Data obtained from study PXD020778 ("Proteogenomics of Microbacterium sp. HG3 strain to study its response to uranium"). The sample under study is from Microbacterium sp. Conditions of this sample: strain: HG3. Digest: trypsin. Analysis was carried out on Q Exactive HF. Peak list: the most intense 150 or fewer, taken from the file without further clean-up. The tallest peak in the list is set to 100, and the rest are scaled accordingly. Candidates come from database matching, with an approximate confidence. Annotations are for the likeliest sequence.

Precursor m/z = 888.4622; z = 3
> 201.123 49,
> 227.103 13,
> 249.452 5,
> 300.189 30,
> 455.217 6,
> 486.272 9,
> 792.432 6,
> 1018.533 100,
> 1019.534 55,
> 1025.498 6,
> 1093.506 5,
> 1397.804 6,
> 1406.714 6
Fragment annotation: b2 201.123, int. PE 227.103, b3 300.189, b4 486.272, y7 792.432, y9 1018.533, y9 iso1 1019.534, y13 1406.714
Interpretation: SIVWPELDAFVSTTVPEGLGNIYR
Reliability: 90%
Bond coverage: 6 of 23
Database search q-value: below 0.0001
Residues the ladder does not order: S1-I2, P5-V11, S12-V15, P16-E17, G18-R24